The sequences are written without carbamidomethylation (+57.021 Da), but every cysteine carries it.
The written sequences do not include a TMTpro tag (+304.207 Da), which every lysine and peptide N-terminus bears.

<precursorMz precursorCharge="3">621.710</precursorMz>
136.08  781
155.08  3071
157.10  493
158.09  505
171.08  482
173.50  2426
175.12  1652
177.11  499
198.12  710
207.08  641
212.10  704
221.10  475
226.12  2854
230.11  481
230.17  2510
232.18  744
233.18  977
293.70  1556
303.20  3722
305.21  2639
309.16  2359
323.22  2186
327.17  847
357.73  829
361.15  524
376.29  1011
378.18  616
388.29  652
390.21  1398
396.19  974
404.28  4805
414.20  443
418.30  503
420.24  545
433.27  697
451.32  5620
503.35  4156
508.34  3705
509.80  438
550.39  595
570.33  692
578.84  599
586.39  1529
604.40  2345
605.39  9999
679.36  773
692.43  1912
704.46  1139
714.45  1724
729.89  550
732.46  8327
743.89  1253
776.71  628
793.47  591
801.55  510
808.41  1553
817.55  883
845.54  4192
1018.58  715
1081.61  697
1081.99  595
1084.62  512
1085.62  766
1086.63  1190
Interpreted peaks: 451.32 = y1; 508.34 = y2; 605.39 = y3; 303.20 = y3^2; 692.43 = y4; 793.47 = y5; 1018.58 = y8; 509.80 = y8^2; 404.28 = b1; 503.35 = b2; 604.40 = b3; 732.46 = b4; 845.54 = b5; 586.39 = b3-H2O; 714.45 = b4-H2O; 376.29 = a1; 704.46 = a4; 817.55 = a5; 155.08 = int. PG; 212.10 = int. TQ-H2O; 226.12 = int. PGA; 230.11 = int. TQ; 327.17 = int. PGAT; 414.20 = int. PGATS; 305.21 = whole tag
Candidates, best first:
1. VVTQLPGATSPGK: very high, 99%
Elemental formula: C71[13C]14H145N17[15N]4O24 | Calculated mass: 1862.1122 Da | Bond coverage: 10 of 12 | Source protein: G protein-regulated inducer of neurite outgrowth 1 (Gprin1, A0A8I6AJM0) | Precursor neutral mass: 1862.108 Da | Residues whose order the peaks leave open: P6-A8

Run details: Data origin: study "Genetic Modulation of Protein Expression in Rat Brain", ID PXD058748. The analysed material came from Rattus norvegicus. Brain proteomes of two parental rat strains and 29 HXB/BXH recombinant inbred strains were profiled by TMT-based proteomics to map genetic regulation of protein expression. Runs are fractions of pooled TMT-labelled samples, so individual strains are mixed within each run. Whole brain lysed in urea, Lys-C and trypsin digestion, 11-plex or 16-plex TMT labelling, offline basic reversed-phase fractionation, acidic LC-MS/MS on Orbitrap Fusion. Recorded for this sample: material: whole brain. Enzymatic digestion was performed using trypsin. Instrument used: Orbitrap Fusion. Fragmentation used: HCD.